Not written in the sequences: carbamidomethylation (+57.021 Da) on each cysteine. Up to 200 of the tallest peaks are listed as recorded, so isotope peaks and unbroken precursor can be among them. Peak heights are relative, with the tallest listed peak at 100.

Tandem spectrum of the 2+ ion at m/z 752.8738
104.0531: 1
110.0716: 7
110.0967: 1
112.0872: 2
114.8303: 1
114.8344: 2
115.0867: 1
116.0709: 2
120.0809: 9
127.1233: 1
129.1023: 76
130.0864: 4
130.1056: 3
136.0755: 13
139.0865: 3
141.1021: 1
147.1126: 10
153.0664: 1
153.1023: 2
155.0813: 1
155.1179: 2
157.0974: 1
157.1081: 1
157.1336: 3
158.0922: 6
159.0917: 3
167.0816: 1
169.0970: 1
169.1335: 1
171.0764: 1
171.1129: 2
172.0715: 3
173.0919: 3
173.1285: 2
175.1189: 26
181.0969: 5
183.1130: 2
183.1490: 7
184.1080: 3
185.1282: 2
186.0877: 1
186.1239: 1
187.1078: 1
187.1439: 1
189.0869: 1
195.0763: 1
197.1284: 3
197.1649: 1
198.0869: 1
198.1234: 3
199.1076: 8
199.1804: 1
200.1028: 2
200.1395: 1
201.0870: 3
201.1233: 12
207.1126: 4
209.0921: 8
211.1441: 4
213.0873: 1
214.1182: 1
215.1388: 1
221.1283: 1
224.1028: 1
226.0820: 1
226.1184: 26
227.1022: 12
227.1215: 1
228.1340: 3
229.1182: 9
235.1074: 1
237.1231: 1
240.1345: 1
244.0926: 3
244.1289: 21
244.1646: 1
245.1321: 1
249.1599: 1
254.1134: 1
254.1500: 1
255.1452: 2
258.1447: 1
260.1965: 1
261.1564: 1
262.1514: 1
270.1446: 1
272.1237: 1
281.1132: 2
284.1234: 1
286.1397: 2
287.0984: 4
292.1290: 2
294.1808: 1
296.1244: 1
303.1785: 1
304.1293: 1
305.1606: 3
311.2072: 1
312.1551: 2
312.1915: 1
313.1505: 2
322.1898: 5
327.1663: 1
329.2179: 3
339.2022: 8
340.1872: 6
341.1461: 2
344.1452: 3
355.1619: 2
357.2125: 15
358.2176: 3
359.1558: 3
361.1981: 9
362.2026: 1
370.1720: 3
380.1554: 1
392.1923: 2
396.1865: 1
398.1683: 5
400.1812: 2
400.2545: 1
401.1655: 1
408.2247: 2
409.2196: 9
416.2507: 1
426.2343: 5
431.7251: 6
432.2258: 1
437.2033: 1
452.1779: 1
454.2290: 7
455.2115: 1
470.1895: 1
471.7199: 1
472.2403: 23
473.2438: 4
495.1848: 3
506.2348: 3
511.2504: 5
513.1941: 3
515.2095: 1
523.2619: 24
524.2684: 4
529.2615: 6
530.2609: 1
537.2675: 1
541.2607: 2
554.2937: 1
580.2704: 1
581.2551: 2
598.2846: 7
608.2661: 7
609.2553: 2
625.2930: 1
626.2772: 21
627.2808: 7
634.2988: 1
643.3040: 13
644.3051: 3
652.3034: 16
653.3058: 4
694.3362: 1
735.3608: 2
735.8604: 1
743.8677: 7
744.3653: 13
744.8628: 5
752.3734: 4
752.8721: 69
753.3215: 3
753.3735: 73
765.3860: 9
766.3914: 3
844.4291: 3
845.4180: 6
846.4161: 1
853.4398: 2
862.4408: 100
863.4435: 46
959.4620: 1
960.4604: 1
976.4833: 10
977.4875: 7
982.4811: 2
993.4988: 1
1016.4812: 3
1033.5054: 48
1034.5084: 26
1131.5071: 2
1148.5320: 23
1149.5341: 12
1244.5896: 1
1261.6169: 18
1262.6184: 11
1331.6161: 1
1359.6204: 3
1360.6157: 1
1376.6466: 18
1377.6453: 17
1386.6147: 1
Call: KDLDGNPIENSFR
P(correct): 99%
Could also be: none
Chemical formula: C64H101N19O23; Monoisotopic mass: 1503.7318 Da; Mass error: +0.8 ppm; Matched intensity: 74%; Bond coverage: 12 of 12; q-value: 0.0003; Order not fixed by the main ion series: none
Interpreted peaks:
* 175.12 = y1
* 322.19 = y2
* 409.22 = y3
* 523.26 = y4
* 652.30 = y5
* 765.39 = y6
* 862.44 = y7
* 431.73 = y7++
* 976.48 = y8
* 1033.51 = y9
* 1148.53 = y10
* 1261.62 = y11
* 1376.65 = y12
* 244.13 = b2
* 357.21 = b3
* 472.24 = b4
* 529.26 = b5
* 643.30 = b6
* 853.44 = b8
* 982.48 = b9
* 157.11 = y1-H2O
* 158.09 = y1-NH3
* 305.16 = y2-NH3
* 392.19 = y3-NH3
* 506.23 = y4-NH3
* 634.30 = y5-H2O
* 844.43 = y7-H2O
* 845.42 = y7-NH3
* 959.46 = y8-NH3
* 1016.48 = y9-NH3
* 1131.51 = y10-NH3
* 1244.59 = y11-NH3
* 1359.62 = y12-NH3
* 226.12 = b2-H2O
* 227.10 = b2-NH3
* 339.20 = b3-H2O
* 340.19 = b3-NH3
* 454.23 = b4-H2O
* 455.21 = b4-NH3
* 511.25 = b5-H2O
* 625.29 = b6-H2O
* 626.28 = b6-NH3
* 313.15 = b6-H2O++
* 329.22 = a3
* 743.87 = p-H2O++
* 744.37 = p-NH3++
* 752.87 = p++
* 172.07 = internal GN
* 183.15 = internal PI-CO
* 201.12 = internal DL-CO
* 207.11 = internal SF-CO
* 211.14 = internal PI
* 226.08 = internal EN-H2O
* 229.12 = internal DL
* 235.11 = internal SF
* 244.09 = internal EN
* 286.14 = internal LDG
* 287.10 = internal DGN
* 344.15 = internal DLD
* 400.18 = internal LDGN
* 401.17 = internal DLDG
* 541.26 = internal PIENS
* 112.09 = immonium R-NH3
* 120.08 = immonium F
* 227.12 = b2-H2O isotope
* 245.13 = b2 isotope
* 358.22 = b3 isotope
* 432.23 = y7++ isotope
* 473.24 = b4 isotope
* 524.27 = y4 isotope
* 530.26 = b5 isotope
* 627.28 = b6-NH3 isotope
* 644.31 = b6 isotope
* 653.31 = y5 isotope
* 744.86 = p-NH3++ isotope
* 753.37 = p++ isotope
* 766.39 = y6 isotope
* 846.42 = y7-NH3 isotope
* 863.44 = y7 isotope
* 960.46 = y8-NH3 isotope
* 977.49 = y8 isotope
* 1034.51 = y9 isotope
* 1149.53 = y10 isotope
* 1262.62 = y11 isotope
* 1360.62 = y12-NH3 isotope
* 1377.65 = y12 isotope

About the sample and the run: Protease used: trypsin. Acquisition details: instrument Q Exactive, fragmentation HCD.